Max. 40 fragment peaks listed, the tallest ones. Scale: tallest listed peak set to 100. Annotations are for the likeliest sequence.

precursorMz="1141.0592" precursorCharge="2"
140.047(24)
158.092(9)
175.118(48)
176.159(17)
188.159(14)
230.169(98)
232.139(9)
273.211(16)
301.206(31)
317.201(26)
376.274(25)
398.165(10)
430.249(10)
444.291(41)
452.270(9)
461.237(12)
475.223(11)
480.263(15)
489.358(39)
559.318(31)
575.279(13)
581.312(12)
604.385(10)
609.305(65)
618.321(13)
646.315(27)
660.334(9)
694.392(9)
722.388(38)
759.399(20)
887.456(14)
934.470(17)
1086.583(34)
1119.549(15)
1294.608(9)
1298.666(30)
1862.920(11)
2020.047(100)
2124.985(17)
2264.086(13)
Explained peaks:
y1 +R: 175.118
y2 +G: 232.139
y4 +VL: 444.291
y5 +D: 559.318
b1 +[TMT6plex]-A: 301.206
b2 +C[Carbamidomethyl]: 461.237
b4 +GG: 575.279
b5 +A: 646.315
b6 +I: 759.399
b7 +Q: 887.456
y1-NH3: 158.092
a1: 273.211
a5: 618.321
tag ion: 230.169
Putative peptide: [TMT6plex]-AC[Carbamidomethyl]GGAIQTSVNSMTDDVLGR, confident, 99%
Modifications: a TMT 6/10/11-plex tag on the N-terminus and carbamidomethylation on C2
Theoretical neutral mass: 2280.1041 Da
Mass error: -0.1 ppm
Backbone bonds with an ion: 10 of 19
Protein: T-complex protein 1 subunit eta (NEMVEDRAFT_v1g238513, A7RIF0)
Position in protein: 324-343
Taxon: Nematostella vectensis

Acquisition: Sample origin: Nematostella vectensis. Sample details: material: decellularized mesoglea (extracellular matrix). Proteolysis was carried out with trypsin. Instrument = Q Exactive.